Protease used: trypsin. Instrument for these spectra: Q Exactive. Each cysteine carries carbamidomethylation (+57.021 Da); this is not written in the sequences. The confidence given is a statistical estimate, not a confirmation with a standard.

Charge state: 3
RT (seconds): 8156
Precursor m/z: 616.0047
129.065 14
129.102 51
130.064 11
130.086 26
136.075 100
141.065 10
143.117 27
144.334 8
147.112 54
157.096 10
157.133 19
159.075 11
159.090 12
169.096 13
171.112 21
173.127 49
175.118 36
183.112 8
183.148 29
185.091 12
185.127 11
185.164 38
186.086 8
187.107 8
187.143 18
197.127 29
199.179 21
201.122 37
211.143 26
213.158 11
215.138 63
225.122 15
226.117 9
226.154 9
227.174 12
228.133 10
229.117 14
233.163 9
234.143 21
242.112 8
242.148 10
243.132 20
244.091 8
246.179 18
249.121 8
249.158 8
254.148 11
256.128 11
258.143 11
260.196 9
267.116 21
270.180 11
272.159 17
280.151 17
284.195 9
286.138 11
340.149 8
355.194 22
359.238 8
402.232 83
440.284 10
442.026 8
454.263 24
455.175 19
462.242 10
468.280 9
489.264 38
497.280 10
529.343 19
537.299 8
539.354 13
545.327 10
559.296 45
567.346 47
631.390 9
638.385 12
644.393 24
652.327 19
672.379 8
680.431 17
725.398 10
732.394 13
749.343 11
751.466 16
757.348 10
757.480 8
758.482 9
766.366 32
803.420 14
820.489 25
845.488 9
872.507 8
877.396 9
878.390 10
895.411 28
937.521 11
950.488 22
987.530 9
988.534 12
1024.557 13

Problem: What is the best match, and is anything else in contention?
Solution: LPSGLVIASLENYSPASK 99%

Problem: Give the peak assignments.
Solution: y1-18 = 129.102, y1-17 = 130.086, immonium Y = 136.075, y1 = 147.112, a2 = 183.148, b2 = 211.143, y2 = 234.143, internal PSG = 242.112, internal IAS-18 = 254.148, internal SPA = 256.128, internal SGL = 258.143, a3 = 270.180, internal IAS = 272.159, internal VIA = 284.195, b4 = 355.194, y4 = 402.232, a5 = 440.284, internal PSGLV = 454.263, b5 = 468.280, y5 = 489.264, a6 = 539.354, b6 = 567.346, y6 = 652.327, b7 = 680.431, y7-17 = 749.343, b8 = 751.466, y7 = 766.366, b9-18 = 820.489, y8-18 = 877.396, y8-17 = 878.390, y8 = 895.411